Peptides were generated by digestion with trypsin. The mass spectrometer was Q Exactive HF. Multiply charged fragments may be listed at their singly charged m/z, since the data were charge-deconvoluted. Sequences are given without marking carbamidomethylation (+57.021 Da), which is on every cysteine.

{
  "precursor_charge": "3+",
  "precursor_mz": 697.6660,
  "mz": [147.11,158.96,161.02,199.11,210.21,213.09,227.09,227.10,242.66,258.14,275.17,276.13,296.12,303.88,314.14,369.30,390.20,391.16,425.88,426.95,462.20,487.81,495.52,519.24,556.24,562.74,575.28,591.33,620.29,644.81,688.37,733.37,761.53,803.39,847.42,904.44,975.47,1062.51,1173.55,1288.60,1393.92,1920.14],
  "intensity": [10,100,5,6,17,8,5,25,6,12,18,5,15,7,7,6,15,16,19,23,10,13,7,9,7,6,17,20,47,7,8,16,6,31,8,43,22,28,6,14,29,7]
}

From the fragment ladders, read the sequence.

Neutral precursor mass: 2089.976 Da, from m/z 697.6660 at charge 3+.

Start at 19.018 (water plus a proton) and follow the y series from the C-terminus:
y1 147.11: +128.09 = K
y2 275.17: +128.06 = Q
y3 390.20: +115.03 = D
y4 519.24: +129.04 = E
y5 620.29: +101.05 = T
y6 733.37: +113.08 = L/I
y7 847.42: +114.05 = N
y8 904.44: +57.02 = G
y9 975.47: +71.03 = A
y10 1062.51: +87.04 = S
y12 1288.60: +226.09 = possibly E + P
MH+ minus the last y ion: 802.38 = an open gap

b-ion series, N-terminus onward, starting at 1.007 (a proton):
b ion 276.13: +275.12 = possibly F + Q, or K + M(+15.99)
b ion 391.16: +115.03 = D
b ion 462.20: +71.04 = A
b ion 575.28: +113.08 = L/I
b ion 688.37: +113.09 = L/I
b ion 803.39: +115.02 = D

The steps fix {275.12}DALLD{226.09}SAGNLTEDQK, where a mass stands for residues that they leave open. Read L as L or I.

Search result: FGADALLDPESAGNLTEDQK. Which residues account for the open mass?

FGA accounts for the 275.12 gap (calc. 275.127).
PE accounts for the 226.09 gap (calc. 226.095).
Its calculated mass is 2089.980 Da, and the precursor gives 2089.976.

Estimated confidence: 0.99
Fragment assignments:
y1: 147.11
internal PE-CO: 199.11
internal DP: 213.09
internal PE: 227.10
y2-NH3: 258.14
y2: 275.17
b3: 276.13
internal PES-H2O: 296.12
internal PES: 314.14
y3: 390.20
b4: 391.16
b5: 462.20
y4: 519.24
internal PESAGN: 556.24
b6: 575.28
y5: 620.29
y12++: 644.81
b7: 688.37
y6: 733.37
b8: 803.39
y7: 847.42
y8: 904.44
y9: 975.47
y10: 1062.51
y12: 1288.60